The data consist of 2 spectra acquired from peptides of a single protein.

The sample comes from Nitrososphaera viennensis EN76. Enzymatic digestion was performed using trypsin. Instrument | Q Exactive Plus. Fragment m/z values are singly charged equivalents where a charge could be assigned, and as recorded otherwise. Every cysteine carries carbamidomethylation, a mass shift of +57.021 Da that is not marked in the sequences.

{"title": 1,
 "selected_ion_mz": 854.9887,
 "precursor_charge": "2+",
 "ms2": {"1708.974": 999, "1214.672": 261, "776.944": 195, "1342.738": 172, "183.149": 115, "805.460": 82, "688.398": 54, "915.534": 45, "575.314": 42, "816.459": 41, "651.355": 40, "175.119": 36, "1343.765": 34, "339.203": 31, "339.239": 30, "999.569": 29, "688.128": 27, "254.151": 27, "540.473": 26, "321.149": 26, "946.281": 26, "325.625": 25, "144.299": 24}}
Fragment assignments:
| m/z | ion |
|---|---|
| 175.119 | y1 +R |
| 575.314 | y5 |
| 688.398 | y6 +L |
| 816.459 | y7 +Q |
| 915.534 | y8 +V |
| 1214.672 | y11 +GNK |
| 1342.738 | y12 +Q |
| 776.944 | y14++ +PI |
| 805.460 | y15++ +G |
| 254.151 | b3 +VGP |
| 1708.974 | prec |
| 339.203 | int(PIQ) |
Proposed peptide: VGPIQGNKVQLSELAR
Match probability: 0.99

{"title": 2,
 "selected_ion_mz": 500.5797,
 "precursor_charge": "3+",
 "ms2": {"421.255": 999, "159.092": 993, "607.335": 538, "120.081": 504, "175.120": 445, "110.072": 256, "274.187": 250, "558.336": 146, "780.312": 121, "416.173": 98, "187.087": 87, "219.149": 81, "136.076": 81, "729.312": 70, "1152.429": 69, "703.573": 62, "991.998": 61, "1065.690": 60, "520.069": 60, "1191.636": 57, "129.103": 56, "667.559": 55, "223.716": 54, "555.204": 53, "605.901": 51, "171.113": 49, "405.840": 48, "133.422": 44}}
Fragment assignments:
| m/z | ion |
|---|---|
| 175.120 | y1 +R |
| 274.187 | y2 +V |
| 421.255 | y3 +F |
| 607.335 | y4 +W |
| 416.173 | b3 +FMH |
| 780.312 | b6 +SYN |
| 110.072 | Imm-H |
| 120.081 | Imm-F |
| 136.076 | Imm-Y |
| 159.092 | Imm-W |
Proposed peptide: FMHSYNLWFVR
Match probability: 0.99

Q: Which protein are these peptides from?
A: Uncharacterized protein (NVIE_026590, A0A060HNA2).

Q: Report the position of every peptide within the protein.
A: VGPIQGNKVQLSELAR (77-92), FMHSYNLWFVR (667-677).

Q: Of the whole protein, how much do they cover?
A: 3% of the sequence (27 out of 783 residues).